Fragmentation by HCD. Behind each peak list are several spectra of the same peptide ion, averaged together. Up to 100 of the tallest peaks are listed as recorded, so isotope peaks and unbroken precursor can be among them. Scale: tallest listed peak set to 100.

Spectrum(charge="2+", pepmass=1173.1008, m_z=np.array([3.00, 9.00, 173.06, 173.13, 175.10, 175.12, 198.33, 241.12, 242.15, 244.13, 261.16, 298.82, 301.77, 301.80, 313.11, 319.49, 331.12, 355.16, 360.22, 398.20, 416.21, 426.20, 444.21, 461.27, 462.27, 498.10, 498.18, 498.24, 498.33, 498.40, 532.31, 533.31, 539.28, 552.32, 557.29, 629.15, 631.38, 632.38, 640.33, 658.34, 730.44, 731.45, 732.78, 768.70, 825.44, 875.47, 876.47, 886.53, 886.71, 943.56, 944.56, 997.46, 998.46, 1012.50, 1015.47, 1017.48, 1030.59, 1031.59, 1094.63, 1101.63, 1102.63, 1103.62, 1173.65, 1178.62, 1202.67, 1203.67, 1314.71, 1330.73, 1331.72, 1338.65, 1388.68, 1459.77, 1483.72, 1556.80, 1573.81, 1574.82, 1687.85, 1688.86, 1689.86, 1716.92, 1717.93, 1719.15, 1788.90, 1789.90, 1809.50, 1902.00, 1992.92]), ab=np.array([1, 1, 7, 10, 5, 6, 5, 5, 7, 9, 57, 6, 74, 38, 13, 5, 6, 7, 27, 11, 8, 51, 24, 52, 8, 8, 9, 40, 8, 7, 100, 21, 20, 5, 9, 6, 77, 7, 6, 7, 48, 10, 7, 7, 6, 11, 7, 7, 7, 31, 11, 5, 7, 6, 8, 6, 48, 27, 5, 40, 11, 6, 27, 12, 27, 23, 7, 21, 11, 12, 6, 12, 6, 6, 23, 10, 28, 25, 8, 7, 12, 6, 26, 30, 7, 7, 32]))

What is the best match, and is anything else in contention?
SLDGALTNNEQTASGGVVVATVNK (secure)

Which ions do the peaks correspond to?
261.16 → y2
360.22 → y3
461.27 → y4
532.31 → y5
631.38 → y6
730.44 → y7
886.53 → y9
943.56 → y10
1030.59 → y11
1101.63 → y12
1202.67 → y13
1330.73 → y14
1459.77 → y15
1573.81 → y16
1687.85 → y17
1788.90 → y18
1902.00 → y19
444.21 → b5
557.29 → b6
658.34 → b7
1015.47 → b10
244.13 → y2-NH3
1556.80 → y16-NH3
355.16 → b4-H2O
426.20 → b5-H2O
539.28 → b6-H2O
640.33 → b7-H2O
997.46 → b10-H2O
173.13 → a2
416.21 → a5
173.06 → internal DG
242.15 → internal GAL
462.27 → y4 isotope
533.31 → y5 isotope
632.38 → y6 isotope
731.45 → y7 isotope
944.56 → y10 isotope
1031.59 → y11 isotope
1102.63 → y12 isotope
1103.62 → y12 2nd isotope
1203.67 → y13 isotope
1331.72 → y14 isotope
1574.82 → y16 isotope
1688.86 → y17 isotope
1689.86 → y17 2nd isotope
1789.90 → y18 isotope

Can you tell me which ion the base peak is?
That's y5 at m/z 532.31, in other words the last 5 residues (ATVNK), charge 1+.

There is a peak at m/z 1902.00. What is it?
m/z 1902.00 corresponds to y19, i.e. the last 19 residues (LTNNEQTASGGVVVATVNK), charge 1+.

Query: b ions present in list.
b5, b6, b7 and b10.